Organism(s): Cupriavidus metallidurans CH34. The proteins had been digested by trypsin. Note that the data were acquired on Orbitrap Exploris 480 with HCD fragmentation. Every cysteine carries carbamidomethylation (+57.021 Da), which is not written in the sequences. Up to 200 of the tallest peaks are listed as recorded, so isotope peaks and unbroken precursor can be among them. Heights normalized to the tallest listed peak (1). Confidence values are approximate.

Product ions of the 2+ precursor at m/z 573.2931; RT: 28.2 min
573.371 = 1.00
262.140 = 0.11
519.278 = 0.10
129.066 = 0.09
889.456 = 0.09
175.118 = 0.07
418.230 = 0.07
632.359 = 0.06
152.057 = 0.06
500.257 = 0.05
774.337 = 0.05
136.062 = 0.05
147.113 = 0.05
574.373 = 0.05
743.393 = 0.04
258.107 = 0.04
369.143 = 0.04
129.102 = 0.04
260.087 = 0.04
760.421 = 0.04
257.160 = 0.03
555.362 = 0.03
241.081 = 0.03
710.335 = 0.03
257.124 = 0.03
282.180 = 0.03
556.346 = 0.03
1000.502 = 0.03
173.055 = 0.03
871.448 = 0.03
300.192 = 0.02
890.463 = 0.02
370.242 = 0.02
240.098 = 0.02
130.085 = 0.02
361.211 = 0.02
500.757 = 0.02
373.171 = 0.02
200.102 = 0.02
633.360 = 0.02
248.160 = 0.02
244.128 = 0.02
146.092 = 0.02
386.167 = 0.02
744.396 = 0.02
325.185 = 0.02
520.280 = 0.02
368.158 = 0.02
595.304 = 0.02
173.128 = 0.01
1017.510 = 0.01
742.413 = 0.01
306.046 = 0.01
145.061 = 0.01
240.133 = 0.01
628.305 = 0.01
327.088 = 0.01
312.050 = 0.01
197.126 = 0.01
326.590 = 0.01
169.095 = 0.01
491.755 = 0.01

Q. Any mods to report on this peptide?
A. No, nothing to report.

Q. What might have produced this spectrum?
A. GAQEQLTGVDK
Chance of being right: 99%

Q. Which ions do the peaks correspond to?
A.
mz,ion
262.140,y2
519.278,y5
129.066,b2
889.456,y8
418.230,y4
632.359,y6
500.257,y9-H2O++
147.113,y1
743.393,y7-NH3
258.107,int. QE
369.143,b4-NH3
129.102,y1-H2O
760.421,y7
257.124,b3
1000.502,y9-NH3
871.448,y8-H2O
890.463,y8 isotope
240.098,b3-NH3
130.085,y1-NH3
361.211,y3
500.757,y9-H2O++ isotope
373.171,int. TGVD
200.102,int. AQ
633.360,y6 isotope
244.128,y2-H2O
386.167,b4
744.396,y7-NH3 isotope
520.280,y5 isotope
368.158,b4-H2O
1017.510,y9
742.413,y7-H2O

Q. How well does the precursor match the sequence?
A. Error -0.7 ppm vs. calculated m/z 573.2935.

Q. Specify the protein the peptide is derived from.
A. Lipoprotein (Rmet_1069, Q1LPH1), residues 209 to 219.

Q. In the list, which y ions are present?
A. y1, y2, y3, y4, y5, y6, y7, y8 and y9.

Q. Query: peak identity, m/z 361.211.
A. At m/z 361.211: y3, corresponding to the last 3 residues (VDK), charge 1+.